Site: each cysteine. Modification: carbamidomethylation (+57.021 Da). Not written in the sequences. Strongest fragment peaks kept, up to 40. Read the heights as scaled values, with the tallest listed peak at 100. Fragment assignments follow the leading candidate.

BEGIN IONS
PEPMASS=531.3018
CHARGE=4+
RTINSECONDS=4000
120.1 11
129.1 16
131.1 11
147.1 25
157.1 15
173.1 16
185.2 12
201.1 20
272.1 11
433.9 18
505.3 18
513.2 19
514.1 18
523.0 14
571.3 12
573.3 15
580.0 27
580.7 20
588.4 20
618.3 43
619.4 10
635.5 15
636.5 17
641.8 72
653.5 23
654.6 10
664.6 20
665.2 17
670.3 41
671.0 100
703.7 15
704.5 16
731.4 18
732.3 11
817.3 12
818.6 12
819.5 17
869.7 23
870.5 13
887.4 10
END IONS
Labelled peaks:
- y1-H2O, 129.1
- y1, 147.1
- a2, 173.1
- b2, 201.1
- b3, 272.1
- y5-NH3, 571.3
- y5, 588.4
- b12 2+, 618.3
- y18 3+, 641.8
- y19 3+ or y6-NH3, 670.3
- y16 2+, 869.7
- y8, 887.4
Best candidate: ISALTGHLANKEAEVAKLEK - high, 99%
Mods: none | Calculated monoisotopic mass: 2121.1794 Da | Share of listed intensity explained: 37% | Cleavages seen: 6 of 19 | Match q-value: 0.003 | From protein: Ankycorbin (Rai14, Q9EP71) | Residues: 750-769 | Order taken from the database: I1-S2, T5-E12, A13-V15, A16-E19

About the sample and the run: Sample organism: Mus musculus. Recorded for this sample: material: foetal testis; time: embryonic day 16.5; genotype: Spocd1 HA-tagged (Spocd1HA/+); treatment: benzonase; extract: anti-HA immunoprecipitation. Digestion protease: trypsin. Fragmentation: HCD; instrument: Orbitrap Fusion Lumos. The fragment scans are low resolution (about ±0.5 m/z).